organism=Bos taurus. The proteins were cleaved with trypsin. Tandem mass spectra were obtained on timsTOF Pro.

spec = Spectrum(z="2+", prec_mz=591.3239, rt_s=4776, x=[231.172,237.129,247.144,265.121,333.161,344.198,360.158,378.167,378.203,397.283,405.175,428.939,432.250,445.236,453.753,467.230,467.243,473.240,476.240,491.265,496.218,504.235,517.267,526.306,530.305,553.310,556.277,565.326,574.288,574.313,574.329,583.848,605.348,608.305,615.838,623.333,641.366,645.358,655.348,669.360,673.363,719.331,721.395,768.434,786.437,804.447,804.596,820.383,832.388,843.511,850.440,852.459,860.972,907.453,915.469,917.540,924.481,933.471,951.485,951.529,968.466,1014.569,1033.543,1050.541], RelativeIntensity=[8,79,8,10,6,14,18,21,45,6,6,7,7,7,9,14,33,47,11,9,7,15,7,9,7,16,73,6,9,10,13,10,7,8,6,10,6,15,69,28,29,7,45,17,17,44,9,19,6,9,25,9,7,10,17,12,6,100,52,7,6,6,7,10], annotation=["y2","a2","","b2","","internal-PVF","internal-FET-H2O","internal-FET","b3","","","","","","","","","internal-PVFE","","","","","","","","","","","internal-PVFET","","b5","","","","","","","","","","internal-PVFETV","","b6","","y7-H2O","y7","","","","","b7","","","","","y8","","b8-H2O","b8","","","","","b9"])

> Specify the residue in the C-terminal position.
L/I = leucine or isoleucine.

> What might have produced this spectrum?
1. TYLPVFETVI	99%